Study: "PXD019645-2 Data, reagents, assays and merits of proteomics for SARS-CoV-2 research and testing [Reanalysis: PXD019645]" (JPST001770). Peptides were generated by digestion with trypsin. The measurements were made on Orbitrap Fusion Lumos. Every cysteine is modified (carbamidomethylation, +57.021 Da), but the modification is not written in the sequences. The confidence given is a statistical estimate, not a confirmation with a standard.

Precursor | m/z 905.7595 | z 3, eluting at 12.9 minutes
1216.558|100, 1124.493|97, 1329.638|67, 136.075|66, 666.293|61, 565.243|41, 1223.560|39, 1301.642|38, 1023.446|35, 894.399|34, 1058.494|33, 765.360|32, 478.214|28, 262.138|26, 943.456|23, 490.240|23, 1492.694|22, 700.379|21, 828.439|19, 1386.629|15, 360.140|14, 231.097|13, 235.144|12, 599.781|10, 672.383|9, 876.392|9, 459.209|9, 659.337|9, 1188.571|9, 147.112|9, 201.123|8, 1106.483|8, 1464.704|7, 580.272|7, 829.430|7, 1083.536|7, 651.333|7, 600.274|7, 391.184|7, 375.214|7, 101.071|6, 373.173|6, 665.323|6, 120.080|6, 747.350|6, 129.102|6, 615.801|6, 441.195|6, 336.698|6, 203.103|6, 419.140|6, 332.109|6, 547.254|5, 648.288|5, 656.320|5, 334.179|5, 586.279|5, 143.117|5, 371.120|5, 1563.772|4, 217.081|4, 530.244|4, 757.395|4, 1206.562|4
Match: AFRDPLQDDTGLYVTEEVTSSEDK 0.99
Theoretical neutral mass: 2714.2559 Da | Error: +0.3 ppm | Matched intensity: 90% | Stretches of unproven order: A1-R3, P5-L6
Peak annotations: {"101.071": "imm Q", "120.080": "imm F", "129.102": "y1-H2O", "136.075": "imm Y", "147.112": "y1", "201.123": "int. VT", "217.081": "int. DT", "231.097": "y4-NH3²⁺", "262.138": "y2", "332.109": "int. DDT", "360.140": "int. TEE", "373.173": "y3-H2O", "375.214": "b3", "391.184": "y3", "419.140": "int. SSED", "459.209": "int. VTEE", "478.214": "y4", "490.240": "b4", "565.243": "y5", "580.272": "b10²⁺", "599.781": "b11-H2O²⁺", "600.274": "b11-NH3²⁺", "648.288": "y6-H2O", "656.320": "b12-H2O²⁺", "665.323": "b12²⁺", "666.293": "y6", "672.383": "a6", "700.379": "b6", "747.350": "y7-H2O", "765.360": "y7", "828.439": "b7", "876.392": "y8-H2O", "894.399": "y8", "943.456": "b8", "1023.446": "y9", "1058.494": "b9", "1106.483": "y10-H2O", "1124.493": "y10", "1216.558": "b11", "1223.560": "y11", "1301.642": "a12", "1329.638": "b12", "1386.629": "y12", "1464.704": "a13", "1492.694": "b13"}